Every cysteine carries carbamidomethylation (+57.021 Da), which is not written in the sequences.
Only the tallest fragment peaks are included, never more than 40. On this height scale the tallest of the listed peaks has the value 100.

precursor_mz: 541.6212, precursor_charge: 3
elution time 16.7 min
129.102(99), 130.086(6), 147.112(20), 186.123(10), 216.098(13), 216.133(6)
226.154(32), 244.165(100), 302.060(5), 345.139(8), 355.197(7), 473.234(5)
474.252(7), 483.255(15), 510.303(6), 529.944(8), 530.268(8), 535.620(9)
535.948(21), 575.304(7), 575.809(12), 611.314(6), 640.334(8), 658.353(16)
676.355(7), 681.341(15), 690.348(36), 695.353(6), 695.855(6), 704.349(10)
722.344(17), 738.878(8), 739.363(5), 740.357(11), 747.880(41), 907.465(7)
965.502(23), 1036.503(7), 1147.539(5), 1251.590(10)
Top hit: KSQEGKPKEHTEPK (prob. 99%)
Modified residues: none
Calculated monoisotopic mass: 1621.8424 Da
Error: -0.4 ppm
Matched intensity: 89%
Bond coverage: 10 of 13
Source protein: Calpastatin (CAST, P20810)
Residues: 51-64
Measured neutral mass: 1621.842 Da
Residues whose order the peaks leave open: G5-K6, P7-K8, T11-E12
Marked peaks: 147.112: y1; 244.165: y2; 474.252: y4; 611.314: y5; 740.357: y6; 965.502: y8; 483.255: y8(2+); 575.809: y10(2+); 640.334: y11(2+); 747.880: y13(2+); 216.133: b2; 473.234: b4; 658.353: b6; 575.304: b10(2+); 690.348: b12(2+); 738.878: b13(2+); 129.102: y1-H2O; 130.086: y1-NH3; 226.154: y2-H2O; 355.197: y3-H2O; 722.344: y6-H2O; 695.353: y12-H2O(2+); 695.855: y12-NH3(2+); 739.363: y13-NH3(2+); 681.341: b12-H2O(2+); 535.620: prec-H2O(3+); 535.948: prec-NH3(3+); 186.123: GK internal; 216.098: SQ internal; 345.139: SQE internal

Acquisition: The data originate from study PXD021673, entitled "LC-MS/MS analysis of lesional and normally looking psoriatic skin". Taxonomy: Homo sapiens. Label-free proteomics of skin biopsies comparing lesional and normally looking (uninvolved) skin of plaque psoriasis patients with skin of healthy volunteers. Each patient gave a paired lesional and uninvolved biopsy; volunteers gave one biopsy each (5 per group). Differentially expressed proteins were examined for metabolic changes and estrogen-responsive proteins. Recorded for this sample: material: healthy skin; clinical group: healthy volunteer. Digestion: trypsin. Spectra from Q Exactive, fragmentation method HCD.